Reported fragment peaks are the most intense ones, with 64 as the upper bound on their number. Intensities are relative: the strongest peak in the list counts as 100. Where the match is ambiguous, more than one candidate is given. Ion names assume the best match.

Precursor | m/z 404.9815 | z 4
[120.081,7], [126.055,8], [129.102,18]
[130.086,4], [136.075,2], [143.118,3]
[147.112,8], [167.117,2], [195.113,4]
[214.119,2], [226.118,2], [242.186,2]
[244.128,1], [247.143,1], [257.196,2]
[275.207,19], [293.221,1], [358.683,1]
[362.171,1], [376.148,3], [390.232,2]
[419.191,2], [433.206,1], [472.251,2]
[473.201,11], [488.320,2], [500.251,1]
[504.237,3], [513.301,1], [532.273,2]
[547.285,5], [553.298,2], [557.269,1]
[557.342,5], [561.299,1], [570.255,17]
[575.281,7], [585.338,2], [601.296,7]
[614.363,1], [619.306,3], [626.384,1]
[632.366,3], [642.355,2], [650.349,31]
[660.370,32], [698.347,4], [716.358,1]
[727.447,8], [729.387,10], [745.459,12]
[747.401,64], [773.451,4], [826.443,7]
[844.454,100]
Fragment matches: y1 (147.11), y2 (275.21), y3 (390.23), y4 (553.30), y5 (650.35), y6 (747.40), y7 (844.45), b2 (242.19), b4 (488.32), b6 (660.37), b7 (773.45), y1-H2O (129.10), y1-NH3 (130.09), y2-H2O (257.20), y6-H2O (729.39), y7-H2O (826.44), b5-H2O (585.34), b6-H2O (642.36), a7 (745.46), PP-CO internal (167.12), PP internal (195.11), DK internal (244.13), VF internal (247.14), VFD internal (362.17), PYD internal (376.15), VFDG internal (419.19), FDGI internal (433.21), PPYD internal (473.20), PPPYD internal (570.26), PPYDK internal (601.30), PPPYDK internal (698.35), F immonium (120.08), Y immonium (136.08)
Proposed sequence: LKVFDGIPPPYDKK
Estimated confidence: 0.99
Formula: C78H121N17O20; Calculated monoisotopic mass: 1615.8974 Da; Precursor mass error: -0.3 ppm; Explained intensity: 86%; Cleavages seen: 10 of 13; Precursor neutral mass: 1615.897 Da; Stretches of unproven order: L1-K2, V3-F4, D5-G6

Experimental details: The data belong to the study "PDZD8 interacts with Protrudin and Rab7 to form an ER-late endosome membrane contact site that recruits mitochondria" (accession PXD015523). Material from Homo sapiens was analysed. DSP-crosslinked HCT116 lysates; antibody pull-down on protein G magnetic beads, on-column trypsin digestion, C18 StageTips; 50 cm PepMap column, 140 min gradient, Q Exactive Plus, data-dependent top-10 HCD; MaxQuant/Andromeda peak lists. Conditions of this sample: strain: HCT116; material: cells; treatment: DSP crosslinking; extract: immunoprecipitation, on-bead tryptic digest. The proteins were cleaved with trypsin. Analysis was carried out on Q Exactive Plus. These are deconvoluted peaks, so an ion of higher charge, the precursor included, can appear at its 1+ m/z.